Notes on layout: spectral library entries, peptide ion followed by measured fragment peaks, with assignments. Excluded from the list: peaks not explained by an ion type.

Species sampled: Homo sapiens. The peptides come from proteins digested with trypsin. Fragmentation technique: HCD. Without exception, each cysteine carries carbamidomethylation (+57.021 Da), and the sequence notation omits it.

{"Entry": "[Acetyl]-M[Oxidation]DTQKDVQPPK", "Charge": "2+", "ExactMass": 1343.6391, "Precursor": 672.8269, "data": [[101.07, 3, "Q immonium"], [129.10, 6, "y(1)-H2O"], [147.11, 4, "y(1)"], [190.05, 23, "b(1)"], [226.16, 4, "y(2)-H2O"], [244.17, 34, "y(2)"], [305.08, 5, "b(2)"], [323.21, 3, "y(3)-H2O"], [341.22, 100, "y(3)"], [345.14, 2, "int DTQ"], [388.12, 3, "b(3)-H2O"], [406.13, 4, "b(3)"], [452.25, 2, "y(4)-NH3"], [471.26, 4, "int QKDV"], [520.79, 4, "y(9)++"], [534.18, 2, "b(4)"], [578.30, 6, "y(10)++"], [640.83, 29, "prec-CH4SO++"], [683.37, 7, "y(6)"], [713.31, 4, "b(6)-CH4SO"], [777.31, 12, "b(6)"], [811.47, 10, "y(7)"], [812.38, 3, "b(7)-CH4SO"], [876.38, 13, "b(7)"], [939.53, 5, "y(8)"], [1004.43, 15, "b(8)"], [1155.60, 6, "y(10)"]]}
Match confidence: near certain

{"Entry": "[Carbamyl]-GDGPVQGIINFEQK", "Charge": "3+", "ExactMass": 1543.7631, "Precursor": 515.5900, "data": [[120.08, 70, "F immonium"], [129.10, 66, "y(1)-H2O"], [130.09, 16, "y(1)-NH3"], [145.06, 15, "int DG-CO"], [147.11, 58, "y(1)"], [169.13, 42, "int PV-CO"], [173.05, 78, "int DG"], [197.13, 32, "int PV"], [216.06, 52, "b(2)"], [228.13, 37, "int VQ"], [257.16, 28, "y(2)-H2O"], [258.14, 44, "y(2)-NH3"], [273.08, 16, "b(3)"], [275.17, 34, "y(2)"], [386.20, 26, "y(3)-H2O"], [551.28, 52, "y(4)"], [648.30, 17, "y(5)-NH3"], [654.28, 30, "b(7)"], [665.32, 100, "y(5)"], [778.41, 60, "y(6)"], [948.51, 50, "y(8)"]]}
Match confidence: near certain